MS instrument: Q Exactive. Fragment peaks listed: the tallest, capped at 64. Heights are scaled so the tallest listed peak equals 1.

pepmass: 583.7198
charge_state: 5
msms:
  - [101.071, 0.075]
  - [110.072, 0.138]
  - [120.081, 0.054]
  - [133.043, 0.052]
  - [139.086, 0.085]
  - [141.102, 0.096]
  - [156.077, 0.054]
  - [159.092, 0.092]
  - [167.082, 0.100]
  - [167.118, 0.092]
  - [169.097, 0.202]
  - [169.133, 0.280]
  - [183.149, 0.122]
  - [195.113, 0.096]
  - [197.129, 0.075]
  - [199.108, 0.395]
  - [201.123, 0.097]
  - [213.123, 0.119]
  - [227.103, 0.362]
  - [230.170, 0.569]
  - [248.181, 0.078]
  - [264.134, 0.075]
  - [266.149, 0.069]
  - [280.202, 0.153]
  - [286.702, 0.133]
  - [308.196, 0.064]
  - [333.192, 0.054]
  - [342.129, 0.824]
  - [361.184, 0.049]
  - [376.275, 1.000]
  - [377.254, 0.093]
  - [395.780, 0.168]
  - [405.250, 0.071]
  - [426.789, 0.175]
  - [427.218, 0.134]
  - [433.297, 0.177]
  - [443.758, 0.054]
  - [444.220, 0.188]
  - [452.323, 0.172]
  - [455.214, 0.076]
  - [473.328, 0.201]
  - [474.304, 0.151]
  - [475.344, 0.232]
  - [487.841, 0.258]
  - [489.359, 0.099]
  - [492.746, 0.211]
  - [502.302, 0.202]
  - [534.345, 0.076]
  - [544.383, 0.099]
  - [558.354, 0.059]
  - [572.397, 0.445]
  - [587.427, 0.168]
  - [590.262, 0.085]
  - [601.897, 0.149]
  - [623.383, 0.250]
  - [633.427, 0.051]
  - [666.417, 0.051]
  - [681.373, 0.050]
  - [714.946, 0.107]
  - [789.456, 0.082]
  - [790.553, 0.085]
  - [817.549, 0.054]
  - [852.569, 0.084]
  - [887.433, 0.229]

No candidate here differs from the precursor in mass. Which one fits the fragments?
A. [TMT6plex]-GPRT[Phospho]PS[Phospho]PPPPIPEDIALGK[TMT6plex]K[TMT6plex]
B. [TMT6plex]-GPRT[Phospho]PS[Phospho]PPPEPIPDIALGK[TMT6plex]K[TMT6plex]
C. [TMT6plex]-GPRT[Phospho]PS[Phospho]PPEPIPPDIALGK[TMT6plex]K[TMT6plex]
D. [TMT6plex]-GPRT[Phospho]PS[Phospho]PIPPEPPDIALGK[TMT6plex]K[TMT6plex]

Answer: A

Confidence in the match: firm, 99%
Labelled peaks: 230.17 = intact tag, 308.20 = internal-PPI, 342.13 = internal-PED, 361.18 = b4++, 376.28 = y1+, 395.78 = y3++, 405.25 = internal-PPPI, 444.22 = b6-H3PO4++, 452.32 = y4++, 455.21 = internal-IPED, 487.84 = y5++, 492.75 = b7-H3PO4++, 502.30 = internal-PPPPI, 544.38 = y6++, 590.26 = b8++, 601.90 = y7++, 623.38 = b4-H3PO4+, 666.42 = y8++, 714.95 = y9++, 790.55 = y3+, 887.43 = b6-H3PO4+